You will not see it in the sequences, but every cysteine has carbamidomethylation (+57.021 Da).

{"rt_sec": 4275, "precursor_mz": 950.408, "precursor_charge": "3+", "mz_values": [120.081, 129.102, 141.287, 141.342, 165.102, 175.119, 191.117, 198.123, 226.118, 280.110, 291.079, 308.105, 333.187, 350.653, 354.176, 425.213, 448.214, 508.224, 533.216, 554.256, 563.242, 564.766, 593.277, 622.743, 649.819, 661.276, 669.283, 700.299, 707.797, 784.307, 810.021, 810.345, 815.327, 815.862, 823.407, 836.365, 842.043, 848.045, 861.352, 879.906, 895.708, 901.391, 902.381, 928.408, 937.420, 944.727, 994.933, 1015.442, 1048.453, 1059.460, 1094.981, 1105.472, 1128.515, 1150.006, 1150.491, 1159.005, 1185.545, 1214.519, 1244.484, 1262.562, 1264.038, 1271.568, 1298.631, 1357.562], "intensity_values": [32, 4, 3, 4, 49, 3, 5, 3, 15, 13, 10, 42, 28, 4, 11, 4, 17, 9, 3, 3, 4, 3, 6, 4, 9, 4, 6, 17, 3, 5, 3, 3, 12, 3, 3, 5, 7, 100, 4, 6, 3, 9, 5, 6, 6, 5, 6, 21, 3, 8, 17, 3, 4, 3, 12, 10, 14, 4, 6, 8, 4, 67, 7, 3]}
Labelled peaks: 175.12 -> y1 +R | 333.19 -> y3 +GT | 448.21 -> y4 +D | 563.24 -> y5 +D | 700.30 -> y6 +H | 350.65 -> y6 2+ | 815.33 -> y7 +D | 928.41 -> y8 +I | 1015.44 -> y9 +S | 508.22 -> y9 2+ | 564.77 -> y10 2+ +I | 1185.55 -> y11 +G | 593.28 -> y11 2+ | 1298.63 -> y12 +I | 649.82 -> y12 2+ | 815.86 -> y15 2+ +CGD | 879.91 -> y16 2+ +K | 937.42 -> y17 2+ +D | 994.93 -> y18 2+ +D | 1059.46 -> y19 2+ +E | 1094.98 -> y20 2+ +A | 1159.01 -> y21 2+ +Q | 1271.57 -> y23 2+ +PQ | 848.05 -> y23 3+ | 308.11 -> b2 +FC | 533.22 -> b4 +PQ | 661.28 -> b5 +Q | 861.35 -> b7 +AE | 1150.01 -> y21-H2O 2+ | 1150.49 -> y21-NH3 2+ | 1214.52 -> y22-NH3 2+ | 1262.56 -> y23-H2O 2+ | 280.11 -> a2 | 944.73 -> p-NH3 3+ | 198.12 -> internal PQ-CO | 226.12 -> internal PQ | 354.18 -> internal PQQ | 425.21 -> internal PQQA | 554.26 -> internal PQQAE | 669.28 -> internal PQQAED | 120.08 -> F immonium
Putative peptide: FCPQQAEDDKCGDIGISIDHDDGTR
Certainty: near certain, 99%
Modified residues: only the fixed ones | Chemical formula: C115H177N35O46S2 | Theoretical neutral mass: 2848.2028 Da | Cleavages seen: 19 of 24

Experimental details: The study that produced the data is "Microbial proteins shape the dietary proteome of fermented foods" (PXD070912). Experimental condition: material: tempeh; extract: SDS lysate, S-Trap tryptic peptides. Protein digestion was performed with trypsin. The instrument in this experiment was Orbitrap Exploris 480; ions were fragmented by HCD.